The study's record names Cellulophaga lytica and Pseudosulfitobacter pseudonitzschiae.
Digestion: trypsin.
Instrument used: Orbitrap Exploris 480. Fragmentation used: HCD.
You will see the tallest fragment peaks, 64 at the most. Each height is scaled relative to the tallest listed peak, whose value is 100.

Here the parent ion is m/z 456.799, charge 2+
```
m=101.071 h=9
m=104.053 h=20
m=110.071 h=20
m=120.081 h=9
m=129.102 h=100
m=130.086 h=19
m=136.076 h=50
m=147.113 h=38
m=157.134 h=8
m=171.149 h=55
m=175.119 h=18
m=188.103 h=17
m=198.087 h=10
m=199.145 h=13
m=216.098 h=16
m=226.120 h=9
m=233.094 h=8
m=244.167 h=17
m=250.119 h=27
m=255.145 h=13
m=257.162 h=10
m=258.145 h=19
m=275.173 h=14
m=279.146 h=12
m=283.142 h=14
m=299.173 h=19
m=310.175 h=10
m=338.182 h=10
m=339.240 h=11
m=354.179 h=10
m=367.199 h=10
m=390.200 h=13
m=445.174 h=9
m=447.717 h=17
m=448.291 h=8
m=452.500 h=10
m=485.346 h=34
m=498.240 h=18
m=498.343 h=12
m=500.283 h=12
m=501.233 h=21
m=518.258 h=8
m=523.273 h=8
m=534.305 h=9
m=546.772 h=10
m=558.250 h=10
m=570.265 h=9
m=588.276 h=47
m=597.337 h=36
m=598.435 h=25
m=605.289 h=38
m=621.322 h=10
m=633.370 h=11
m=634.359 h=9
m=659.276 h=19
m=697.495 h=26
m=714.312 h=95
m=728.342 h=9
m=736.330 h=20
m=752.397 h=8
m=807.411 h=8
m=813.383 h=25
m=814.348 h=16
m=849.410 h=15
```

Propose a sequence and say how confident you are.
NTVLPLKK 98%

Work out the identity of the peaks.
147.11 y1 | 485.35 y4 | 598.44 y5 | 697.50 y6 | 216.10 b2 | 129.10 y1-H2O | 130.09 y1-NH3 | 198.09 b2-H2O | 188.10 a2 | 448.29 p-NH3++
Probable second peptide in the scan: NYDKLMSQDQK [z=3] - 275.17 y2 | 390.20 y3 | 518.26 y4 | 605.29 y5 | 736.33 y6 | 849.41 y7